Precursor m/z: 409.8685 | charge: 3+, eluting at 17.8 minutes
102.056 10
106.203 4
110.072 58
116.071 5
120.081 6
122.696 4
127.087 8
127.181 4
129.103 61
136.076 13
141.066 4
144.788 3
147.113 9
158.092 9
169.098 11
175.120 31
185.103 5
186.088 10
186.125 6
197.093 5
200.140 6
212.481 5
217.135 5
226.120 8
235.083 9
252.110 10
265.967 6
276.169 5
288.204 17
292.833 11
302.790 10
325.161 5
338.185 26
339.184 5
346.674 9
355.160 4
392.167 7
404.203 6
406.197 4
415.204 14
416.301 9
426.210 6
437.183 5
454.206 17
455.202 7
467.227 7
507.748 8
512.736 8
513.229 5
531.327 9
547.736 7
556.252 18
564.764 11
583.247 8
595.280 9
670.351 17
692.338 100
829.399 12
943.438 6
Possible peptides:
1. VNANHPQEYR 0.99
Calculated mass: 1226.5792 Da
Share of listed intensity explained: 54%
Bond coverage: 9 of 9
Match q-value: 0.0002
Order not shown by the fragments: none
Peak annotations: 102.056: imm. E, 110.072: imm. H, 136.076: imm. Y, 158.092: y1-NH3, 175.120: y1, 186.088: internal NA, 186.125: a2, 197.093: b2-NH3, 226.120: internal PQ, 252.110: internal NH, 338.185: y2, 346.674: y5++, 406.197: y6-H2O++, 415.204: y6++, 467.227: y3, 507.748: y8++, 556.252: y9-NH3++, 564.764: y9++, 595.280: y4, 692.338: y5, 829.399: y6, 943.438: y7

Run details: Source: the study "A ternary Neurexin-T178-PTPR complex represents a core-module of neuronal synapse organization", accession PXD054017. Organisms in this study: Mus musculus and Rattus norvegicus. The digestion used trypsin. MS2 fragmentation method: HCD.